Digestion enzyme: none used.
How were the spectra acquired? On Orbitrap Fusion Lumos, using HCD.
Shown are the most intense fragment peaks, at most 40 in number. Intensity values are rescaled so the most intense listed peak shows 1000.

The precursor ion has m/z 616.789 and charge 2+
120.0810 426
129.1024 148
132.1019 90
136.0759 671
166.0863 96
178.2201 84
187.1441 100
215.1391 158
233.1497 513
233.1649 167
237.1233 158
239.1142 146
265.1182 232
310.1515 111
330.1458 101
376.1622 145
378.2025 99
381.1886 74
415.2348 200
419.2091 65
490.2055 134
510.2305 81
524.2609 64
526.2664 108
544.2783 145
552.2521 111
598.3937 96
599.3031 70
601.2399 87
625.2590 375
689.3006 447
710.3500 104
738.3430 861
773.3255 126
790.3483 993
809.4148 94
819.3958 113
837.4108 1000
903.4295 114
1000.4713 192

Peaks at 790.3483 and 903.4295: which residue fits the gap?
Gap of 113.0812 observed, consistent with residue mass 113.0841 for leucine or isoleucine (L/I).

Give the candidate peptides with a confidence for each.
[-17.0265]-QAFITAQNHGY
Confidence in the match: confident, 99%

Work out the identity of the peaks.
m/z 790.35: y7+
m/z 136.08: imm. Y
m/z 689.30: y6+
m/z 120.08: imm. F
m/z 544.28: b5+
m/z 376.16: y3+
m/z 490.21: y4+
m/z 773.33: y7-NH3+
m/z 903.43: y8+
m/z 526.27: b5-H2O+
m/z 330.15: b3+
m/z 601.24: y5-NH3+
Probable co-eluting peptide: THAAEDIVYTL, 2+, precursor 616.81. Ions: y1+ 132.10, y2+ 233.15, b2+ 239.11, b3+ 310.15, b4+ 381.19, b5+ 510.23, b6+ 625.26, b7+ 738.34, b8+ 837.41, b9+ 1000.47